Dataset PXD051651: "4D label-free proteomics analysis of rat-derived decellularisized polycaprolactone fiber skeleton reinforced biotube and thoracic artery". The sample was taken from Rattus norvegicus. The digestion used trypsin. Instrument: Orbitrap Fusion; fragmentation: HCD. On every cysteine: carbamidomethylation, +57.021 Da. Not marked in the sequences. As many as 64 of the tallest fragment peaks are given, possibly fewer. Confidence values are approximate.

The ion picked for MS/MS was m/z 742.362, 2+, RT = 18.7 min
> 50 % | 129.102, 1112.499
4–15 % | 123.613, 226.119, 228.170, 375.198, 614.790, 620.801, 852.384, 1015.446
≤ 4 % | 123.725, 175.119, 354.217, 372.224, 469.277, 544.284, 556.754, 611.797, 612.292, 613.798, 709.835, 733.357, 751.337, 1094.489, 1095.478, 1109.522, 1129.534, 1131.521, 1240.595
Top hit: GSVKPYTNFDAER (prob. 99%)
Modifications: none; Elemental formula: C65H98N18O22; Protein: Annexin A2 (Anxa2, Q07936); Protein's organism: Rattus norvegicus; Termini: one end was not made by the enzyme; Order taken from the database: G1-V3, N8-D10, A11-E12
Fragment assignments: [(175.119, "y_1"), (375.198, "y_3"), (751.337, "y_6"), (852.384, "y_7"), (1015.446, "y_8"), (1112.499, "y_9"), (556.754, "y_9++"), (1240.595, "y_10"), (620.801, "y_10++"), (372.224, "b_4"), (469.277, "b_5"), (1109.522, "b_10"), (1094.489, "y_9-H2O"), (1095.478, "y_9-NH3"), (611.797, "y_10-H2O++"), (612.292, "y_10-NH3++"), (226.119, "b_3-H2O"), (354.217, "b_4-H2O"), (733.357, "prec-H2O++"), (228.170, "int. VK")]